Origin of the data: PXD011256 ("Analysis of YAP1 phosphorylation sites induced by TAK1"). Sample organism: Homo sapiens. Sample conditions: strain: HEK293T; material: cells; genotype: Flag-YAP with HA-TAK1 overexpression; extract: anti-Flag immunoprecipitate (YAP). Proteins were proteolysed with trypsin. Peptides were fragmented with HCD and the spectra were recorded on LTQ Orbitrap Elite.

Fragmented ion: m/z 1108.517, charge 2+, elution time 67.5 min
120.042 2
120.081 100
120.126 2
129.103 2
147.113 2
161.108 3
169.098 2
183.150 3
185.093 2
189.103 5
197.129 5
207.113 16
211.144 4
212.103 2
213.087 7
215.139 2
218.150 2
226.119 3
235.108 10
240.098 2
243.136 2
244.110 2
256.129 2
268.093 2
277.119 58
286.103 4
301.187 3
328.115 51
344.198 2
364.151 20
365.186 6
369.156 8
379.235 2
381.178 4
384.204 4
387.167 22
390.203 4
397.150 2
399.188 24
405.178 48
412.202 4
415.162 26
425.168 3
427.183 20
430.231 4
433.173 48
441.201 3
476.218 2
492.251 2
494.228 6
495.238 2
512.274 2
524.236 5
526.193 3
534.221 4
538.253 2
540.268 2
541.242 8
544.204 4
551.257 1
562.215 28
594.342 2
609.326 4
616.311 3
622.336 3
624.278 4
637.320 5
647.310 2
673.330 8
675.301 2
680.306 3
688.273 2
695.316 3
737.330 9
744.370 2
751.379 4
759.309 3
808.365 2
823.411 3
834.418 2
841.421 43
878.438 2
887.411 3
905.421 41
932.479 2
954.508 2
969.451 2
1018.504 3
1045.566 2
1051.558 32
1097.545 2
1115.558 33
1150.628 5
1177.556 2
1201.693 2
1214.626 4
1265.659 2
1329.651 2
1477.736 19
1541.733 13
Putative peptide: [Gln->pyro-Glu]-QSSFEIPDDVPLPAGWEM[Oxidation]AK, 0.99
Mods: cyclisation to pyroglutamate on the N-terminus and oxidation on M18
Elemental formula: C100H146N22O33S
Monoisotopic mass: 2215.0143 Da
Intensity explained: 72%
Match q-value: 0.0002
Protein: Transcriptional coactivator YAP1 (YAP1, P46937)
Taxon: Homo sapiens
Observed mass: 2215.019 Da
Fragment ions:
147.113  y(1)
218.150  y(2)
365.186  y(3)
494.228  y(4)
680.306  y(5)
737.330  y(6)
808.365  y(7)
905.421  y(8)
1018.504  y(9)
1115.558  y(10)
1214.626  y(11)
1329.651  y(12)
1541.733  y(14)
286.103  b(3)
433.173  b(4)
562.215  b(5)
675.301  b(6)
129.103  y(1)-H2O
301.187  y(3)-CH4SO
430.231  y(4)-CH4SO
476.218  y(4)-H2O
616.311  y(5)-CH4SO
673.330  y(6)-CH4SO
744.370  y(7)-CH4SO
841.421  y(8)-CH4SO
887.411  y(8)-H2O
954.508  y(9)-CH4SO
1051.558  y(10)-CH4SO
1097.545  y(10)-H2O
1150.628  y(11)-CH4SO
1265.659  y(12)-CH4SO
1477.736  y(14)-CH4SO
268.093  b(3)-H2O
415.162  b(4)-H2O
544.204  b(5)-H2O
405.178  a(4)
534.221  a(5)
226.119  PAG internal
328.115  PDD internal
364.151  SFE internal
379.235  PLPA internal
390.203  FEI internal
427.183  PDDV internal
441.201  IPDD internal
524.236  PDDVP internal
541.242  PAGWE internal
622.336  PLPAGW internal
637.320  PDDVPL internal
688.273  PAGWEM[Oxidation] internal
120.081  imm F